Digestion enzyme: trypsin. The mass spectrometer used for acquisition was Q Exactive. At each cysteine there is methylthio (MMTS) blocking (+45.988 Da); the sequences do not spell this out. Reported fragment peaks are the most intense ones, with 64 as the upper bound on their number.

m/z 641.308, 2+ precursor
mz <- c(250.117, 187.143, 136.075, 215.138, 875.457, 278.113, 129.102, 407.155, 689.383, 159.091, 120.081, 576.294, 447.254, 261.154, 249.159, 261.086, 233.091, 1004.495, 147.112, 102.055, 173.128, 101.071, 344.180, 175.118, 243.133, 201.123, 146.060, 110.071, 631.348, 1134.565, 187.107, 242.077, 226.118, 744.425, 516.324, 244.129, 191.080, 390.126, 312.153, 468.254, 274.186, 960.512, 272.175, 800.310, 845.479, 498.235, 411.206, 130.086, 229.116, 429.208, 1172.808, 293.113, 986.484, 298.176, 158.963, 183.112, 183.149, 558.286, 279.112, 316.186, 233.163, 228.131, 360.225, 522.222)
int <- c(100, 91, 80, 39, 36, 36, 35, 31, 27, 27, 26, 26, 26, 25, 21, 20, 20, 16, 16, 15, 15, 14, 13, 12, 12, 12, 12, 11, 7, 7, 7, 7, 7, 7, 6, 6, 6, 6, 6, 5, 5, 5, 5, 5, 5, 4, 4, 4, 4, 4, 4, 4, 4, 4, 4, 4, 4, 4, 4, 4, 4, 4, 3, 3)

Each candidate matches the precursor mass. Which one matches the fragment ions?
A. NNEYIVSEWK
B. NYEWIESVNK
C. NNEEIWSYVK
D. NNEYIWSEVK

B, sequence NYEWIESVNK. Totals of matched b and y ions: 1 for A, 10 for B, 1 for C and 1 for D.

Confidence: firm
Peaks accounted for:
- a(2), 250.117
- imm Y, 136.075
- int. IE-CO, 215.138
- y(7), 875.457
- b(2), 278.113
- y(1)-H2O, 129.102
- b(3), 407.155
- y(6), 689.383
- imm W, 159.091
- y(5), 576.294
- y(4), 447.254
- y(2), 261.154
- b(2)-NH3, 261.086
- y(8), 1004.495
- y(1), 147.112
- imm E, 102.055
- int. IE, 243.133
- int. SV, 187.107
- y(2)-NH3, 244.129
- b(3)-NH3, 390.126
- y(1)-NH3, 130.086
- int. EWI, 429.208
- int. YE, 293.113
- y(8)-H2O, 986.484
- y(5)-H2O, 558.286
- y(3), 360.225